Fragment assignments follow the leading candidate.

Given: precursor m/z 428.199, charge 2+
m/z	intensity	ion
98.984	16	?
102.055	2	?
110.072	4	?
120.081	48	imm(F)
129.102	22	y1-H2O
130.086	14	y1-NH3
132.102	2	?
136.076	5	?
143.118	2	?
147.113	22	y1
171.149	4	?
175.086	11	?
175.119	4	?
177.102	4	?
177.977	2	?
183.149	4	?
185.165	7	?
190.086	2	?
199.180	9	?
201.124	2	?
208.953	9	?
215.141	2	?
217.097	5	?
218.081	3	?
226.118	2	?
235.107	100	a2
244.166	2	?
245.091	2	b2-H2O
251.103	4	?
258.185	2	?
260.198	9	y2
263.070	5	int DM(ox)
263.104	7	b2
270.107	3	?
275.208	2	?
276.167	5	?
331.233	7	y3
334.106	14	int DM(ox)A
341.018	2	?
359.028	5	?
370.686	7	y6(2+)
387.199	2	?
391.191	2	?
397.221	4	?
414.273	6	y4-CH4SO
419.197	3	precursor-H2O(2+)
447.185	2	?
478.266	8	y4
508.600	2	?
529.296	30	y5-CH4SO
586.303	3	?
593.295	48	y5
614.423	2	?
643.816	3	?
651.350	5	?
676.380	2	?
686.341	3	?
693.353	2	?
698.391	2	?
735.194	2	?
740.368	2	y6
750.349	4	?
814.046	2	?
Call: DFDM(ox)ALK
Match probability: 0.99
Mods: oxidation on M4
Calculated monoisotopic mass: 854.3844 Da
Bond coverage: 6 of 6
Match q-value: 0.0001
Order not fixed by the main ion series: none

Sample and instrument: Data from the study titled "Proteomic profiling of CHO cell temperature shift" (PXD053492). The sample was taken from Cricetulus griseus. Sample details: strain: CHO-K1 (monoclonal antibody producing); material: cells; medium: SFM-II; treatment: 37 °C (no shift). The proteins had been digested by trypsin. The instrument was Orbitrap Eclipse, and the fragmentation method was HCD.